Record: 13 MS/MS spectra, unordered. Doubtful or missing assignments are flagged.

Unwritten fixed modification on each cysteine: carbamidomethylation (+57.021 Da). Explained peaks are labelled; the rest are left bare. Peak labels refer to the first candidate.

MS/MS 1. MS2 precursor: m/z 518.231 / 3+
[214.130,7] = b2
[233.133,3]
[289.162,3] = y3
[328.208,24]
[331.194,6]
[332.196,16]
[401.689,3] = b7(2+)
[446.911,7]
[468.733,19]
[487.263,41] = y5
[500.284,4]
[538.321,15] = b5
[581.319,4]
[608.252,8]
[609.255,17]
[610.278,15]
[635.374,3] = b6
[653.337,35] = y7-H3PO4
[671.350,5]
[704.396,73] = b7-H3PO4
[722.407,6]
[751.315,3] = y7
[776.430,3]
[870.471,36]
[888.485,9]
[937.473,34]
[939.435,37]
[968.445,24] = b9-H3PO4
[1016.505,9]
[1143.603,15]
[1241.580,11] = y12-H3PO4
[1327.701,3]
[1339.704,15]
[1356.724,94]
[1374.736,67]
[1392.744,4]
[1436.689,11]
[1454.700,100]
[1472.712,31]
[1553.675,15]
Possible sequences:
  GRPARPS[Phospho]PS[Phospho]PTGGR	90%

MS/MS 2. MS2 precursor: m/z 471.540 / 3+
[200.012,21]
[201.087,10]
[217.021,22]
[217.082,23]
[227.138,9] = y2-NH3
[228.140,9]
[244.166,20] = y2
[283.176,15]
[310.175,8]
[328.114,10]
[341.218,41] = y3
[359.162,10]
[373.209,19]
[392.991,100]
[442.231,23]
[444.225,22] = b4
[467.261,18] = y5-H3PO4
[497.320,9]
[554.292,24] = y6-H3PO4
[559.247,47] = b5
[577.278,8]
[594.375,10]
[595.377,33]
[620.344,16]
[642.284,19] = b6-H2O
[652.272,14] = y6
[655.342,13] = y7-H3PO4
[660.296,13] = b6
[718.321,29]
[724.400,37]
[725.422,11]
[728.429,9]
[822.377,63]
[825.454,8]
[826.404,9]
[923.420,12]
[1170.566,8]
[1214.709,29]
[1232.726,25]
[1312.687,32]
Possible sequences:
  RASEDTTSGS[Phospho]PPK	80%
  RASEDTTS[Phospho]GSPPK	15%

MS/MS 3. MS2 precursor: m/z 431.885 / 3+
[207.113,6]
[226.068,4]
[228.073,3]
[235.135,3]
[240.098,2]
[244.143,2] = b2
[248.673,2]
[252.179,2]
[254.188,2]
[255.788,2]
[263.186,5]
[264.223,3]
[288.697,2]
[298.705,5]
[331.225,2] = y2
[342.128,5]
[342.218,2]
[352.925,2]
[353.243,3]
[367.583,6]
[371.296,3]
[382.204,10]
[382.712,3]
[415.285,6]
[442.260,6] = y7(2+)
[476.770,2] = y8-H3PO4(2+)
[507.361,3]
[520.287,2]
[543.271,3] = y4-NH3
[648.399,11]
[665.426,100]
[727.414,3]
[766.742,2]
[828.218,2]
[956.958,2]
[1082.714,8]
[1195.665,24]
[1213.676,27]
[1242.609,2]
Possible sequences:
  SRS[Phospho]PLLNDRR	90%

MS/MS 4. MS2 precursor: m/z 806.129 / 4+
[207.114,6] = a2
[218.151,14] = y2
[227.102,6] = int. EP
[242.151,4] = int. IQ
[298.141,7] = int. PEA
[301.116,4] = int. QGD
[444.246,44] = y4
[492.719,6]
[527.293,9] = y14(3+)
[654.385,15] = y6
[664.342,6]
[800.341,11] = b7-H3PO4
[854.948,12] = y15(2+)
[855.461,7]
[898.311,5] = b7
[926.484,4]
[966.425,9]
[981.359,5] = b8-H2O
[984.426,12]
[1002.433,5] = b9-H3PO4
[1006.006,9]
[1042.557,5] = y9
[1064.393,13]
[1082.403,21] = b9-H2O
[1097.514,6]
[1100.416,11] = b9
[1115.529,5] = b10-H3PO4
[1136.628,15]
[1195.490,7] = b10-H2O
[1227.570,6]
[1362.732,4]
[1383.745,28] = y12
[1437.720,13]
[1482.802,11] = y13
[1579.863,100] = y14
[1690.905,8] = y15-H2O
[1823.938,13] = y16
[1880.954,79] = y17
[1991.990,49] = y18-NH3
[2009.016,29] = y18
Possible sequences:
  SFS[Phospho]MHDLTTIQGDEPVGQRPYQPLPEAK	50%
  S[Phospho]FSMHDLTTIQGDEPVGQRPYQPLPEAK	35%

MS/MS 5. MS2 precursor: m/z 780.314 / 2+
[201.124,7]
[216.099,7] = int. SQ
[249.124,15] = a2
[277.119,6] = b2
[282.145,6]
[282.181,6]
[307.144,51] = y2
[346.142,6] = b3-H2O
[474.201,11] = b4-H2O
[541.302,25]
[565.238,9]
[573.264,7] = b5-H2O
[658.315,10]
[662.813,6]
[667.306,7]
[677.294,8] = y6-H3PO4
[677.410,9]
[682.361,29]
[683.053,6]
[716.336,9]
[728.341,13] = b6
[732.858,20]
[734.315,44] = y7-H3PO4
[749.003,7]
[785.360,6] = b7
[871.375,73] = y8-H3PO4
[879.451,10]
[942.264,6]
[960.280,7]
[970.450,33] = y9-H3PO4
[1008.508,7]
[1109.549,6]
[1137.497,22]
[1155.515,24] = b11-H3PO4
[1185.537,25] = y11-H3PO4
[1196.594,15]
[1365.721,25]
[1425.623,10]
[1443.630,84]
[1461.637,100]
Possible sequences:
  EFSQVHGS[Phospho]VSDCK	65%
  EFSQVHGSVS[Phospho]DCK	30%

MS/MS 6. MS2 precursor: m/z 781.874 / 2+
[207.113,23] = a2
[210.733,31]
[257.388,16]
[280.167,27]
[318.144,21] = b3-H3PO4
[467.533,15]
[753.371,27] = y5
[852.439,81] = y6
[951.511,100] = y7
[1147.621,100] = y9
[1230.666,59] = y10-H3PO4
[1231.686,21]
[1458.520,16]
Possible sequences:
  AYT[Phospho]PVVVTQWYR	90%

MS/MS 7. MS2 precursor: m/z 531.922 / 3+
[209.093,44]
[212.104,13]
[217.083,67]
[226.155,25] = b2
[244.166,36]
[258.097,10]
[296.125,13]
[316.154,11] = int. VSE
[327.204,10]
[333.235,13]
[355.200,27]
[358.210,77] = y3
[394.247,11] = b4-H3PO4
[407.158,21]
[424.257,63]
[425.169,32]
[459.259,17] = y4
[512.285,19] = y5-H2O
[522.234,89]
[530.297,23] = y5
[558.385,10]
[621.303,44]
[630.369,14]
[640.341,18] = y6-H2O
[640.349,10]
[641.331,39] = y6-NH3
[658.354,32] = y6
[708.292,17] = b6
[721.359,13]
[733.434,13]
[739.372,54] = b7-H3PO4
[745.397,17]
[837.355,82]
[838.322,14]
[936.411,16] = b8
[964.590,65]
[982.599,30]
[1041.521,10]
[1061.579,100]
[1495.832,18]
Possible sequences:
  KPS[Phospho]VSEEVQATPNK	65%
  KPSVS[Phospho]EEVQATPNK	35%

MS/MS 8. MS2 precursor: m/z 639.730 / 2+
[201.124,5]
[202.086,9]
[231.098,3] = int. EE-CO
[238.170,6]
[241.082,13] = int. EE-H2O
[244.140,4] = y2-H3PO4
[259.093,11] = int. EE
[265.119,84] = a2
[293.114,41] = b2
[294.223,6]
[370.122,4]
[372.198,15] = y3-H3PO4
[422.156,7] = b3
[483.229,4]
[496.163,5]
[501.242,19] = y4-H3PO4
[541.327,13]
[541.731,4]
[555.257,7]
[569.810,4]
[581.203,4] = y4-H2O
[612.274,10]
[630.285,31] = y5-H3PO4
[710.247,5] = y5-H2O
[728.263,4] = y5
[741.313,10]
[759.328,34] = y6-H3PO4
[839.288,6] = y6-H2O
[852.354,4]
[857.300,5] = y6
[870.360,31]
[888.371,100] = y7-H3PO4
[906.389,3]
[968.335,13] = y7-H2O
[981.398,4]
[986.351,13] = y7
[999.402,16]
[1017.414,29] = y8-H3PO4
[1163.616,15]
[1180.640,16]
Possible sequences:
  YEEEEEQS[Phospho]R	99%

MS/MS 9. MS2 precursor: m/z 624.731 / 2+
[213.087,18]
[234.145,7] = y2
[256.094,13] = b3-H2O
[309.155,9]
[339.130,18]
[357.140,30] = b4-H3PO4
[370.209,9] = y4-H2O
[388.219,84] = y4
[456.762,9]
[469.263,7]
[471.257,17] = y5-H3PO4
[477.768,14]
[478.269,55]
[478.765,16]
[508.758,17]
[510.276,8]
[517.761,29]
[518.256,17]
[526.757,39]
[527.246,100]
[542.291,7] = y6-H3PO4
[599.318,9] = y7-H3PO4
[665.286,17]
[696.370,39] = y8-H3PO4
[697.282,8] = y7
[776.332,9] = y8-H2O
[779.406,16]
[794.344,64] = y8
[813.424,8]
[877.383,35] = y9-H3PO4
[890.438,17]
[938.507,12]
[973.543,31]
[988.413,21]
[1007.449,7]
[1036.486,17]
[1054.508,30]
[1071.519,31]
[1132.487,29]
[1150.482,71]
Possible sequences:
  GSET[Phospho]PGAT[Phospho]PGSK	85%
  GS[Phospho]ETPGAT[Phospho]PGSK	15%

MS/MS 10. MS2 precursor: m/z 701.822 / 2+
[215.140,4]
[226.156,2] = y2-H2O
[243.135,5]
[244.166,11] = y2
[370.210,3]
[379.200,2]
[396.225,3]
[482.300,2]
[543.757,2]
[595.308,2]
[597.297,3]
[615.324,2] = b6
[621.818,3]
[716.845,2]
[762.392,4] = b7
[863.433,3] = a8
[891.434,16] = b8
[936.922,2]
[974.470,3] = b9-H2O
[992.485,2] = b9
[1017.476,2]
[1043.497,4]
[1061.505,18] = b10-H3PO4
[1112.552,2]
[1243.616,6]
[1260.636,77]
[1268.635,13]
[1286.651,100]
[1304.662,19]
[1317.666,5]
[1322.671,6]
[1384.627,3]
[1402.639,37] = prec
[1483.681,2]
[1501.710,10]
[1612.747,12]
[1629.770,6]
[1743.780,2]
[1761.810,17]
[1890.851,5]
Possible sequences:
  RGLNSSFETS[Phospho]PK	90%

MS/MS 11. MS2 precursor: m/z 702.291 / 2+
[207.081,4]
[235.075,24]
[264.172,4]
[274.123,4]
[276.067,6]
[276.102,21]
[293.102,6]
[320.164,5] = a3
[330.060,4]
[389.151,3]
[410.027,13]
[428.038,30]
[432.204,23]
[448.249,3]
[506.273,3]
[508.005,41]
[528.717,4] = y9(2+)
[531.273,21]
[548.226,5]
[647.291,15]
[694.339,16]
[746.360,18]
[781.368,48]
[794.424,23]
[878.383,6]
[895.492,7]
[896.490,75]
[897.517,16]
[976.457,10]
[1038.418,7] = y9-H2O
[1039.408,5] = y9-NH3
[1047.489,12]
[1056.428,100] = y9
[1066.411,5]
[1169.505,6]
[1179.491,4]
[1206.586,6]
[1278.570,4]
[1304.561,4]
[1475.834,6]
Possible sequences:
  SLM[Oxidation]S[Phospho]LGNEAEEK	50%
  S[Phospho]LM[Oxidation]SLGNEAEEK	5%

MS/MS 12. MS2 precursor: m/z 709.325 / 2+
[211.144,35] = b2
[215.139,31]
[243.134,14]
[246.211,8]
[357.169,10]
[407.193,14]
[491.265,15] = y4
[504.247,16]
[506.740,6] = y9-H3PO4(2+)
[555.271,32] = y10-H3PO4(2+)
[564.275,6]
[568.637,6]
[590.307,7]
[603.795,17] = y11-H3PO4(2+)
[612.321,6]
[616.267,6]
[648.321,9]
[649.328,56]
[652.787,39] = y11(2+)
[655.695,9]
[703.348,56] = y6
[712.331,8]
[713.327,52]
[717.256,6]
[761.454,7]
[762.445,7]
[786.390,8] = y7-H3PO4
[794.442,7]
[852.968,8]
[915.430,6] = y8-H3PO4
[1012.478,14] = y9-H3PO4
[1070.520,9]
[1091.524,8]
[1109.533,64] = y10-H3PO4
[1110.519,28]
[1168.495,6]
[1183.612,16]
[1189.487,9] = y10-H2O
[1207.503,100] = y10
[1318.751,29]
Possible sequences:
  LPPPET[Phospho]PDACLK	99%

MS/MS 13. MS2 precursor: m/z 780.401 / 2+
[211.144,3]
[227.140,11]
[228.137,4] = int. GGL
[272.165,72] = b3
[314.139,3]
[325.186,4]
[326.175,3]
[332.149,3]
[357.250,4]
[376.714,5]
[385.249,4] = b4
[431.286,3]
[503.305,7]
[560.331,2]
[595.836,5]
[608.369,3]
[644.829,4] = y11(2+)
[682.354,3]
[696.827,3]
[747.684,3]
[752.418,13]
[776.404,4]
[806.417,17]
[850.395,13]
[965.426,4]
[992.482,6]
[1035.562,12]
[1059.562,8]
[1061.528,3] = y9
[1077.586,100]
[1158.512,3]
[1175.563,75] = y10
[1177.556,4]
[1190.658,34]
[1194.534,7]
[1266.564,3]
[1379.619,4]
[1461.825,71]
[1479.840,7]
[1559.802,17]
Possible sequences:
  SALLNECNKQGGLR	60%

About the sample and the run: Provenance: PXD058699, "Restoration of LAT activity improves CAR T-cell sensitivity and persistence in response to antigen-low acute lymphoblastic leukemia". Organism of origin: Homo sapiens. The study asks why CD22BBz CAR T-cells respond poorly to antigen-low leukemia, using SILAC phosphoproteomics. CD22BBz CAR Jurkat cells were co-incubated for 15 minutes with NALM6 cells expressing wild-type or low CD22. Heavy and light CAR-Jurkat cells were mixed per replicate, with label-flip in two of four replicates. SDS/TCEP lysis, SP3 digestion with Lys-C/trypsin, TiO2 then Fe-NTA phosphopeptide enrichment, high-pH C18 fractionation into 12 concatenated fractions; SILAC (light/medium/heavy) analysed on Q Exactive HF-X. The protein sample was treated with trypsin for digestion. Note that the instrument was Q Exactive HF-X. The peak lists were processed by MaxQuant, which moves fragments of known charge to their 1+ m/z.